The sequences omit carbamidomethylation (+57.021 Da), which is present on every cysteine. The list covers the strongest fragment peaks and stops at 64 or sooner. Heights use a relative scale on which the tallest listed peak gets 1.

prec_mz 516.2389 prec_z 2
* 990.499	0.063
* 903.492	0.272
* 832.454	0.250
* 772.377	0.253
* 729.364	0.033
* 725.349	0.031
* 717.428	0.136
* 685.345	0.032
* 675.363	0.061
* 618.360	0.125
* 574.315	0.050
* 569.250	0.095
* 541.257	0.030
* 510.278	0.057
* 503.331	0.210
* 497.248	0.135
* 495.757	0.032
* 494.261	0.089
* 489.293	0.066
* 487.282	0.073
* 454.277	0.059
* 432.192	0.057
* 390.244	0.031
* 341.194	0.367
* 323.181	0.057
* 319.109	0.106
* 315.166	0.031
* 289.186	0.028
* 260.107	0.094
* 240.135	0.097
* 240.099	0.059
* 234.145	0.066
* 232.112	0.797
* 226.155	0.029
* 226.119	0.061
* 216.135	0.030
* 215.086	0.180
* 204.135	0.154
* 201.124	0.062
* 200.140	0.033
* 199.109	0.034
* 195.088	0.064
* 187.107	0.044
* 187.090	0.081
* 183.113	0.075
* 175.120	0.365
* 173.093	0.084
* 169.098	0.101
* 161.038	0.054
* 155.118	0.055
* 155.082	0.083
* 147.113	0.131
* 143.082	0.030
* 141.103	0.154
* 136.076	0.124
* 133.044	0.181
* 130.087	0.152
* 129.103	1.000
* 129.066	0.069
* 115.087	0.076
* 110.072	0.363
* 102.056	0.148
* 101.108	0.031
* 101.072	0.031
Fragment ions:
ion	m/z
y1	147.11
y2	204.14
y3	341.19
y4	454.28
y6	685.35
y7	772.38
b2	260.11
y1-H2O	129.10
y1-NH3	130.09
y2-NH3	187.11
y3-H2O	323.18
a1	133.04
a2	232.11
int SCA	319.11
int SCAI	432.19
Imm-K	101.11
Imm-H	110.07
Ranking: {"CVSCAIHGK": "confident"}
Mods: only the fixed ones
Cleavages seen: 6 of 8
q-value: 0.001
Protein's organism: Neurospora crassa
Neutral mass: 1030.463 Da
Order taken from the database: C1-V2, C4-A5

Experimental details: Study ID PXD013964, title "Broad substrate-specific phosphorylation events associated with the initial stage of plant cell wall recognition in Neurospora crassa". The origin of the sample is Neurospora crassa. The sample: strain: FGSC 2489; genotype: wild type; medium: Vogel's salts, pre-grown on 2% sucrose; treatment: D-xylose; dose: 2 mM; time: 2 minute. Digestion of the proteins employed trypsin. The mass spectrometer used for acquisition was Q Exactive.